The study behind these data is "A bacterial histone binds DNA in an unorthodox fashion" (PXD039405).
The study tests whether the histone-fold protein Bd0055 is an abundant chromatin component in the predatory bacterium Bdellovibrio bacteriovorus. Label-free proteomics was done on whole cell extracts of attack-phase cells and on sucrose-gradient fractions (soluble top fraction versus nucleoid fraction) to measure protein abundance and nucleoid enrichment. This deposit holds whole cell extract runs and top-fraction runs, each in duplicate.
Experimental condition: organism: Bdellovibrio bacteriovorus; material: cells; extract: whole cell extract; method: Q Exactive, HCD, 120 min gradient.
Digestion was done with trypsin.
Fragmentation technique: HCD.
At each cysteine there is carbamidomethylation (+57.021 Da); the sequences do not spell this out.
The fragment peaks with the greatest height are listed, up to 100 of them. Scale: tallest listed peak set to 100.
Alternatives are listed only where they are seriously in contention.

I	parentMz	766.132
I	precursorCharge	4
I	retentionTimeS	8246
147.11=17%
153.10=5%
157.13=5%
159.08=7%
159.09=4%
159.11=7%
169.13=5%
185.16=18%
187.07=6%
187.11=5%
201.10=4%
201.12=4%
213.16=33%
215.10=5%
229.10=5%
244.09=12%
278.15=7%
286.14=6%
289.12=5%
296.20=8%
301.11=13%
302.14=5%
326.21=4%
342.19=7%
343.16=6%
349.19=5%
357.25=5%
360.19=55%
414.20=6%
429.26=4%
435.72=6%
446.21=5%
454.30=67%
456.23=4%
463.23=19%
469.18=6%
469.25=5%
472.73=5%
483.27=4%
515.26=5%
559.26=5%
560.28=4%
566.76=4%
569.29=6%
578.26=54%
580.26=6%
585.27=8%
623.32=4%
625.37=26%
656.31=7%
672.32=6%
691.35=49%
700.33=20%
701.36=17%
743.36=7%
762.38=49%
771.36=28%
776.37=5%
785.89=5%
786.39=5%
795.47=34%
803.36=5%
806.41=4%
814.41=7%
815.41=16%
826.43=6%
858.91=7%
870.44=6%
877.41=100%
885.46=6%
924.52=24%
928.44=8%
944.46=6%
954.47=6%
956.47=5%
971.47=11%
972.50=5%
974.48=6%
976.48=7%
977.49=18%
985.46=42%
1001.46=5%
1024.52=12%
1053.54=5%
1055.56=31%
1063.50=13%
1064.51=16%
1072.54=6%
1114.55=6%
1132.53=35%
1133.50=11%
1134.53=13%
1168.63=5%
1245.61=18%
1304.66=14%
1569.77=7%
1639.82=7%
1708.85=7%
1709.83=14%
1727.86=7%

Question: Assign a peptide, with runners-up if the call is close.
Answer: VLM[Oxidation]PMINEAVYTLHEGIASVDAIDNAMK, 0.98

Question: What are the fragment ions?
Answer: 147.11 = y1 | 159.08 = int(AS) | 159.11 = int(SV-28) | 185.16 = a2 | 187.07 = int(EG) | 187.11 = int(SV) | 201.10 = int(PM-28) | 213.16 = b2 | 215.10 = int(VD) | 229.10 = int(PM) | 244.09 = int(NE) | 278.15 = y2 | 286.14 = int(VDA) | 296.20 = b3-64 | 301.11 = int(DNA) | 302.14 = int(SVD) | 342.19 = b3-18 | 343.16 = int(IDN) | 349.19 = y3 | 360.19 = b3 | 414.20 = int(NEAV) | 446.21 = y4-17 | 463.23 = y4 | 515.26 = int(YTLH) | 559.26 = y11-17(2+) | 578.26 = y5 | 585.27 = int(PMINE) | 656.31 = int(PMINEA) | 691.35 = y6 | 701.36 = b6 | 762.38 = y7 | 785.89 = y15(2+) | 786.39 = y15(2+) 13C | 806.41 = b14-17(2+) | 815.41 = b7 | 870.44 = b15-18(2+) | 877.41 = y8 | 944.46 = b8 | 974.48 = y18(2+) | 976.48 = y9 | 1063.50 = y10 | 1064.51 = y10 13C | 1114.55 = b10 | 1134.53 = y11 | 1304.66 = y13

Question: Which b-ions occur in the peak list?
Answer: b2, b3, b6, b7, b8 and b10.